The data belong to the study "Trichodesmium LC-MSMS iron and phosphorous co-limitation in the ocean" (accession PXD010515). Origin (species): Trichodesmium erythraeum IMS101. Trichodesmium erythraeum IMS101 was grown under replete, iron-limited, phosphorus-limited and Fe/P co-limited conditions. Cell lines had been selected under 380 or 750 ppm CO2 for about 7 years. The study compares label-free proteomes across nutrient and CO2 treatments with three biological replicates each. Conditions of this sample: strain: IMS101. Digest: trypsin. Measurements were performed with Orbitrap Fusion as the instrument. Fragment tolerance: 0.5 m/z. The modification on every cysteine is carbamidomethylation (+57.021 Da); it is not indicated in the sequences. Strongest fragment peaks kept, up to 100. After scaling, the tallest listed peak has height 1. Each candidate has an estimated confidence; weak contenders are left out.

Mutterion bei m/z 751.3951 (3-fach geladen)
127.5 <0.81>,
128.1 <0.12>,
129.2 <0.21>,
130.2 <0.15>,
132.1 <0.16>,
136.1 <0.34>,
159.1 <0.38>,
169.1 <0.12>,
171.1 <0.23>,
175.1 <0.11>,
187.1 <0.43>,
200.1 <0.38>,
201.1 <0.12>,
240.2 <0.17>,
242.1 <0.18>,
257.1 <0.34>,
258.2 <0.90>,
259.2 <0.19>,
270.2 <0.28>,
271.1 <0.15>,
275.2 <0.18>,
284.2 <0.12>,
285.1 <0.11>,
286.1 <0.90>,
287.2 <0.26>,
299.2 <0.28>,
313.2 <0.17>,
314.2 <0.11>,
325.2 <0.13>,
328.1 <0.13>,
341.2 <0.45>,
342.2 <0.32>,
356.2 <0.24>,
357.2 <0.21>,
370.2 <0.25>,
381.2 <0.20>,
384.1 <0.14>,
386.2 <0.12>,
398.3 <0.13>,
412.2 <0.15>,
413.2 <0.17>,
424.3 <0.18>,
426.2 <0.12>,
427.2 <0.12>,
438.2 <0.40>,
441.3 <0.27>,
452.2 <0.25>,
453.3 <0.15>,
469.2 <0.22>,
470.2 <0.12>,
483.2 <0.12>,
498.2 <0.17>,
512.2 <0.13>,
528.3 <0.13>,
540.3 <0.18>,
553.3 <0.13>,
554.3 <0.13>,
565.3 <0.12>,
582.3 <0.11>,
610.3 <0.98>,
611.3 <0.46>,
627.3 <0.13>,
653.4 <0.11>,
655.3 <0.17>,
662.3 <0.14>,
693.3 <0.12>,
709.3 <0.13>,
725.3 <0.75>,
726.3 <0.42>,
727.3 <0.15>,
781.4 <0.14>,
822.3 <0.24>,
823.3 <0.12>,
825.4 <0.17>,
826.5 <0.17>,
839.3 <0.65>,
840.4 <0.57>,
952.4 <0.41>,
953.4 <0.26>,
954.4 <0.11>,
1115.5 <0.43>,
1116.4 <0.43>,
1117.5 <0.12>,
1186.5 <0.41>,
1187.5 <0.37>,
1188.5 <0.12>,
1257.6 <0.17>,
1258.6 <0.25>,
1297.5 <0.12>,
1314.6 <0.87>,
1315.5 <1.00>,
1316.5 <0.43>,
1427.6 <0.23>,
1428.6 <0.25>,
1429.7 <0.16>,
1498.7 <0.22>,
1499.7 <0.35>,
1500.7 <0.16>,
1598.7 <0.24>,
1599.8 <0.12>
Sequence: VWAQGIVAIGAAYLNN[+0.9840]GDYKK
Match confidence: good
Modified residues: deamidation on N16; Calculated monoisotopic mass: 2251.1637 Da; Bond coverage: 15 of 20; From protein: Phosphoribosyl-AMP cyclohydrolase (Tery_2918, Q110I9); Organism: Trichodesmium erythraeum; Residues the ladder does not order: V1-W2, A3-I6
Ions assigned: 275.2 (y2) | 438.2 (y3) | 553.3 (y4) | 610.3 (y5) | 725.3 (y6) | 839.3 (y7) | 952.4 (y8) | 1115.5 (y9) | 1186.5 (y10) | 1257.6 (y11) | 1314.6 (y12) | 1427.6 (y13) | 1498.7 (y14) | 286.1 (b2) | 655.3 (b6) | 825.4 (b8) | 498.2 (b10(2+)) | 257.1 (y2-H2O) | 258.2 (a2) | 822.3 (y7-NH3 or b16(2+)) | 136.1 (imm(Y)) | 159.1 (imm(W)) | 611.3 (y5 M+1) | 726.3 (y6 M+1) | 953.4 (y8 M+1) | 1187.5 (y10 M+1) | 1428.6 (y13 M+1)